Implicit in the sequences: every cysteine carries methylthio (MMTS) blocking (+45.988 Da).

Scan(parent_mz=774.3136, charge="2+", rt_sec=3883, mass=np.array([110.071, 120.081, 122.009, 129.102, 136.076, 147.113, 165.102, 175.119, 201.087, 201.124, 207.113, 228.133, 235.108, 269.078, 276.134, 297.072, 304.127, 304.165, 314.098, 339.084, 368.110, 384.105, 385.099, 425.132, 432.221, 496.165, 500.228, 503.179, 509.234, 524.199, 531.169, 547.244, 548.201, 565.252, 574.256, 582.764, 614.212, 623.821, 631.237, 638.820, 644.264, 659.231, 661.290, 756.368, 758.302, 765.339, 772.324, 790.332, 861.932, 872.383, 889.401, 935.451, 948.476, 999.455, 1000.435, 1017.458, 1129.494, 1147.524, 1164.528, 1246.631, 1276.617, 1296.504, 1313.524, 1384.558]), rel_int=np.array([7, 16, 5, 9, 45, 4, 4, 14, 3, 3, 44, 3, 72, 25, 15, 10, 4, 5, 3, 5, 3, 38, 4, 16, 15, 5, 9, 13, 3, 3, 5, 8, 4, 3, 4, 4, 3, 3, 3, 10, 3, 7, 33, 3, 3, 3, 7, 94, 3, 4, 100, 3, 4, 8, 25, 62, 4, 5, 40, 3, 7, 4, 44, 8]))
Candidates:
#1 YACFQVENDQER (0.99)
Formula: C64H94N18O23S2
Precursor error: -3.5 ppm
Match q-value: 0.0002
Taxon: Rattus norvegicus
Neutral mass: 1546.613 Da
Stretches of unproven order: none
Peak labels:
mz,ion
175.119,y1
304.165,y2
432.221,y3
547.244,y4
661.290,y5
790.332,y6
889.401,y7
1017.458,y8
509.234,y8 2+
1164.528,y9
582.764,y9 2+
1313.524,y10
1384.558,y11
235.108,b2
384.105,b3
531.169,b4
659.231,b5
758.302,b6
644.264,y5-NH3
772.324,y6-H2O
999.455,y8-H2O
1000.435,y8-NH3
500.228,y8-H2O 2+
574.256,y9-NH3 2+
1296.504,y10-NH3
207.113,a2
503.179,a4
631.237,a5
228.133,QV internal
269.078,CF-CO internal
276.134,FQ internal
297.072,CF internal
368.110,ACF internal
425.132,CFQ internal
496.165,ACFQ internal
524.199,CFQV internal
120.081,F immonium
136.076,Y immonium

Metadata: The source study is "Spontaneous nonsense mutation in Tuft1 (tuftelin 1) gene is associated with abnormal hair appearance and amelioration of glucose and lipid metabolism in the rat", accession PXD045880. Taxon: Rattus norvegicus. The sample: strain: BXH6 recombinant inbred; material: liver; genotype: wild type. Proteolysis: trypsin. Run on Orbitrap Exploris 480, fragmented with HCD.